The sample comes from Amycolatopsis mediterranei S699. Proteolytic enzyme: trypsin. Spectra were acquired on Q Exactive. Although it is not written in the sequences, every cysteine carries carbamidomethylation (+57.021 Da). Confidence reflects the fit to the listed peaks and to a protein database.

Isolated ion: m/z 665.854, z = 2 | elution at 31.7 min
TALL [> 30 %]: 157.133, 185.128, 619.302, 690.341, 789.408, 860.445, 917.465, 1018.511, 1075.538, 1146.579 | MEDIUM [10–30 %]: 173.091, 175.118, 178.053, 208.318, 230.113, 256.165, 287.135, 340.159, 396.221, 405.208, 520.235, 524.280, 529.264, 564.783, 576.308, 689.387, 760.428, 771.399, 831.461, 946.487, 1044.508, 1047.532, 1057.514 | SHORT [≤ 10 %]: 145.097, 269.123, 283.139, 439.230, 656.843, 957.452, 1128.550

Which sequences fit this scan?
{"LAAGTGAVAVDTER": "almost certain"}

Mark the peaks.
- y1, 175.118
- y3, 405.208
- y4, 520.235
- y5, 619.302
- y6, 690.341
- y7, 789.408
- y8, 860.445
- y9, 917.465
- y10, 1018.511
- y11, 1075.538
- y12, 1146.579
- b2, 185.128
- b3, 256.165
- y2-NH3, 287.135
- y7-H2O, 771.399
- y11-H2O++, 529.264
- y12-H2O++, 564.783
- b5-H2O, 396.221
- b7-H2O, 524.280
- a2, 157.133
- prec-H2O++, 656.843
- internal-AGT, 230.113
Another precursor seems to contribute: VGQTDAAIGSSGLR/2 at m/z 666.35, with y6 576.308, y8 760.428, y9 831.461, y10 946.487